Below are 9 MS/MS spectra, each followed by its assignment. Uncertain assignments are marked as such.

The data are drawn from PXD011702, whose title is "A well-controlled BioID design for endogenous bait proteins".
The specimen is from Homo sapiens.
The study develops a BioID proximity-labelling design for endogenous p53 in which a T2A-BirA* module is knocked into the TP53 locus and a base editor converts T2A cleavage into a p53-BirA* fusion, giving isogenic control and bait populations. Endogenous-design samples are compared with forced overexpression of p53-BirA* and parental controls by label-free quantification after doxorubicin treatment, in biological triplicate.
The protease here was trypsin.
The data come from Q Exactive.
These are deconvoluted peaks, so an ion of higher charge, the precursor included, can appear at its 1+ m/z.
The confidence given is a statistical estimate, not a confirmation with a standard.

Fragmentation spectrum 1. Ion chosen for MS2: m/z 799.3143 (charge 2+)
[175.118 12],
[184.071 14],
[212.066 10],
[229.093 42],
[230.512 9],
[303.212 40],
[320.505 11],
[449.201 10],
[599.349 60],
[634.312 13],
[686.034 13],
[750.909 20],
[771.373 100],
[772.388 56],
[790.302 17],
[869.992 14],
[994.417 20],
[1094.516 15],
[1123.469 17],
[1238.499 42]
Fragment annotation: 175.118 y1, 303.212 y2, 634.312 y5, 994.417 y8, 1123.469 y9, 1238.499 y10, 229.093 b2, 212.066 b2-NH3, 790.302 precursor-H2O^2
Best candidate: NNMDENMDESDKR
ID confidence: firm, 99%
Other contenders: nothing close
Residues the ladder does not order: N6-D8, E9-D11

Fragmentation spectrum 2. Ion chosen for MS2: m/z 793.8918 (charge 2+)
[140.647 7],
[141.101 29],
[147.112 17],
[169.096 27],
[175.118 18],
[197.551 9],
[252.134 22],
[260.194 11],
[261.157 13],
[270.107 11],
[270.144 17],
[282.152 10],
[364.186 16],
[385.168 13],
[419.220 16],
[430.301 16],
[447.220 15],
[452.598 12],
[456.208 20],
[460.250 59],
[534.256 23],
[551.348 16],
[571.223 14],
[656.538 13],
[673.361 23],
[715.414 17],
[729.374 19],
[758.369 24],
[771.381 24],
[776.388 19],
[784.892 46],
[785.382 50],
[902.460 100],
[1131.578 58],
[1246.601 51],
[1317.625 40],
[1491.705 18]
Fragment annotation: 147.112 y1, 460.250 y4, 673.361 y6, 902.460 y8, 1131.578 y10, 1246.601 y11, 1317.625 y12, 758.369 y14^2, 169.096 b2, 270.144 b3, 456.208 b5, 252.134 b3-H2O, 141.101 a2, 784.892 precursor-H2O^2, 785.382 precursor-NH3^2, 385.168 internal-PTAD
Best candidate: APTADTQTQNVNQAK
ID confidence: firm, 99%
Other contenders: nothing close
Residues the ladder does not order: T6-Q7, T8-Q9, N10-V11, N12-A14

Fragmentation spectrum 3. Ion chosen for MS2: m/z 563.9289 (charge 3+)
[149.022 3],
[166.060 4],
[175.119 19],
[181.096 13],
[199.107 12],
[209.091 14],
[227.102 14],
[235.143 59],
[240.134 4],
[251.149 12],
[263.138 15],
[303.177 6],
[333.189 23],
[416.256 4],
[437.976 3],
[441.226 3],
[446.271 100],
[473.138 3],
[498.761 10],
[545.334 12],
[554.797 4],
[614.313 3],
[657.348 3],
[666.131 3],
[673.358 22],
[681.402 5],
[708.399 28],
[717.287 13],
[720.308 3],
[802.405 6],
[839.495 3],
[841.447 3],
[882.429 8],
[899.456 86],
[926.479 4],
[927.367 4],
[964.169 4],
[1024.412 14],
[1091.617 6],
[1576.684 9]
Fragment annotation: 927.367 y8, 1024.412 y9, 720.308 y13^2, 1576.684 y14, 251.149 b2, 926.479 b8
Best candidate: IHTGEKPYQCPECGK
ID confidence: good, 90%
Other contenders: nothing close
Residues the ladder does not order: T3-K6, Q9-K15

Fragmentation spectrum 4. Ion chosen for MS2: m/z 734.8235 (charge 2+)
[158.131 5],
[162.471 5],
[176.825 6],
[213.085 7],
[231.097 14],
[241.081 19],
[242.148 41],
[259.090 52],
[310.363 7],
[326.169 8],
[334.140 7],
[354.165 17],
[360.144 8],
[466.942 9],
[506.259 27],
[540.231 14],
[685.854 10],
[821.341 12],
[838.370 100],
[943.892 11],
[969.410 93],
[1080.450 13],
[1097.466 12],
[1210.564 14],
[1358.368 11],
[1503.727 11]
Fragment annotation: 506.259 y5, 838.370 y8, 969.410 y9, 1097.466 y10, 1210.564 y11, 259.090 b2, 821.341 y8-NH3, 1080.450 y10-NH3, 540.231 y10-H2O^2, 241.081 b2-H2O, 354.165 b3-H2O, 231.097 a2, 242.148 internal-IQ
Best candidate: EEIQMSNMGSNTK
ID confidence: good, 90%
Other contenders: nothing close
Residues the ladder does not order: S6-M8, G9-K13

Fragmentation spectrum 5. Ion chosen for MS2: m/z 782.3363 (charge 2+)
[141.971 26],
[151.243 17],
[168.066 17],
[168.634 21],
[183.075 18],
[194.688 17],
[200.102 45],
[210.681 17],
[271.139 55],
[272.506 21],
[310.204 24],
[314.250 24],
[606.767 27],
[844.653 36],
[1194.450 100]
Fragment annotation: 1194.450 y10, 200.102 b2, 271.139 b3, 183.075 b2-NH3
Best candidate: AQAVSEEEEEEEGK
ID confidence: tentative, 60%
Other contenders: another sequence or form (tentative, 40%)

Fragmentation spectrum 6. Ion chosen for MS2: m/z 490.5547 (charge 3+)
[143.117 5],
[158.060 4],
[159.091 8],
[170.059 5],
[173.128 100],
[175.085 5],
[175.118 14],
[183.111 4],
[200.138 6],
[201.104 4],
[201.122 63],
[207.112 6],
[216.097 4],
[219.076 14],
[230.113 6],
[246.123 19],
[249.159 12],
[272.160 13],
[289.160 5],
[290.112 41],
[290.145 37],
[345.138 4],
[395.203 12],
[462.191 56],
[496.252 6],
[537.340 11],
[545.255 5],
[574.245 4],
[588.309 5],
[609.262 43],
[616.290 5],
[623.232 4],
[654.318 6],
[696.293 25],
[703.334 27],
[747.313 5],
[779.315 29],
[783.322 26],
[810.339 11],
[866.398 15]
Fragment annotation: 175.118 y1, 290.145 y2, 462.191 y4, 609.262 y5, 696.293 y6, 783.322 y7, 201.122 b2, 545.255 b5, 616.290 b6, 183.111 b2-H2O, 173.128 a2, 216.097 internal-SQ, 230.113 internal-AAS, 345.138 internal-SQE
Best candidate: LSSQEAASSFGDDR
ID confidence: firm, 99%
Other contenders: nothing close
Residues the ladder does not order: L1-S2, S3-E5, G11-D12

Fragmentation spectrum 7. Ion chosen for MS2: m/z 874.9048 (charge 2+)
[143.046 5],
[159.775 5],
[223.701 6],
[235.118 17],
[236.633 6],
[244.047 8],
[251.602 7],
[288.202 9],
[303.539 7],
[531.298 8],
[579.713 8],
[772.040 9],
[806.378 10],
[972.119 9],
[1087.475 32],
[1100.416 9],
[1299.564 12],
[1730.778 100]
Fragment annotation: 288.202 y2, 1087.475 y10, 1299.564 y12, 806.378 y15^2, 235.118 b2
Best candidate: HPSKPDPSGECNPDLR
ID confidence: good, 90%
Other contenders: nothing close
Residues the ladder does not order: S3-K4, P5-D6, P7-D14, L15-R16

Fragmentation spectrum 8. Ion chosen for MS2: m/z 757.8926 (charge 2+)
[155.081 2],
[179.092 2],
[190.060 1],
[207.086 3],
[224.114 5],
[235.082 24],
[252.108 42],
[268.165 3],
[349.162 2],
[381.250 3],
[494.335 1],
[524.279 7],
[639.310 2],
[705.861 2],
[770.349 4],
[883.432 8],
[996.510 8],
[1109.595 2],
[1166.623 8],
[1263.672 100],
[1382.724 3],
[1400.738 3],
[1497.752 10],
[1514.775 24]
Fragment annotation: 524.279 y4, 639.310 y5, 770.349 y6, 883.432 y7, 996.510 y8, 1109.595 y9, 1166.623 y10, 1263.672 y11, 1400.738 y12, 252.108 b2, 349.162 b3, 1382.724 y12-H2O, 235.082 b2-NH3, 224.114 a2, 1514.775 precursor, 155.081 internal-PG, 268.165 internal-PGL, 381.250 internal-PGLL, 494.335 internal-PGLLL
Best candidate: NHPGLLLMDTTFR
ID confidence: firm, 99%
Other contenders: nothing close
Residues the ladder does not order: T10-R13

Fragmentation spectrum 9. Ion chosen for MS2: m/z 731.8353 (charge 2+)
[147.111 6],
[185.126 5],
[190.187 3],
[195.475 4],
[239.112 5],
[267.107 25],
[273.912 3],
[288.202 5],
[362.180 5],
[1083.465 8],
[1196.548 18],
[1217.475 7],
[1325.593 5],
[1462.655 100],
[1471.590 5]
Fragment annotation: 147.111 y1, 1083.465 y9, 1196.548 y10, 1325.593 y11, 267.107 b2, 1217.475 b10, 362.180 b3-H2O, 239.112 a2, 1462.655 precursor
Best candidate: HELQANCYEEVK
ID confidence: good, 90%
Other contenders: nothing close
Residues the ladder does not order: Q4-E10